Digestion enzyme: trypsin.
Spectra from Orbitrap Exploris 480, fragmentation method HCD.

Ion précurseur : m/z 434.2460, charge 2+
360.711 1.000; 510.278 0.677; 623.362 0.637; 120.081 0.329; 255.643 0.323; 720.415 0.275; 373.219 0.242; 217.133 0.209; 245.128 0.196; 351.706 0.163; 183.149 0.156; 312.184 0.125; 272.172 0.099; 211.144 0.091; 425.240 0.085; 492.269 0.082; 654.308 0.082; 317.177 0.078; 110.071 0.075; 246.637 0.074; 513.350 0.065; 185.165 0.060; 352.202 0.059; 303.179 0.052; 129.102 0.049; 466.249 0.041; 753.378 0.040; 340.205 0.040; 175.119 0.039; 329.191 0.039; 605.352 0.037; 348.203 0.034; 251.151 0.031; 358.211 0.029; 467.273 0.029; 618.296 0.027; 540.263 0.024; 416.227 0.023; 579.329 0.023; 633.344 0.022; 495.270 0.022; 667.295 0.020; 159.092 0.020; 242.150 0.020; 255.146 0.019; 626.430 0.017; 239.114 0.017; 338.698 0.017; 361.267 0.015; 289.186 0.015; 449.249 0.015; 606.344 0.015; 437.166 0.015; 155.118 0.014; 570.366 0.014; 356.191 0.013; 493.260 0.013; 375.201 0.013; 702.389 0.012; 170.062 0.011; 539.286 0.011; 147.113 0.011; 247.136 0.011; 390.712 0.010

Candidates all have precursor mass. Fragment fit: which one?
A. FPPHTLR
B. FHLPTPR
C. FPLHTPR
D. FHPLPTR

C, which is FPLHTPR.

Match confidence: 0.99
Fragment matches: 175.119 y1 | 272.172 y2 | 373.219 y3 | 510.278 y4 | 255.643 y4++ | 623.362 y5 | 312.184 y5++ | 720.415 y6 | 360.711 y6++ | 245.128 b2 | 358.211 b3 | 495.270 b4 | 255.146 y2-NH3 | 356.191 y3-NH3 | 492.269 y4-H2O | 246.637 y4-H2O++ | 605.352 y5-H2O | 303.179 y5-H2O++ | 351.706 y6-H2O++ | 352.202 y6-NH3++ | 340.205 b3-H2O | 217.133 a2 | 467.273 a4 | 425.240 precursor-H2O++ | 183.149 internal PL-CO | 211.144 internal PL | 239.114 internal HT | 251.151 internal LH | 348.203 internal PLH | 449.249 internal PLHT | 110.071 imm(H) | 120.081 imm(F)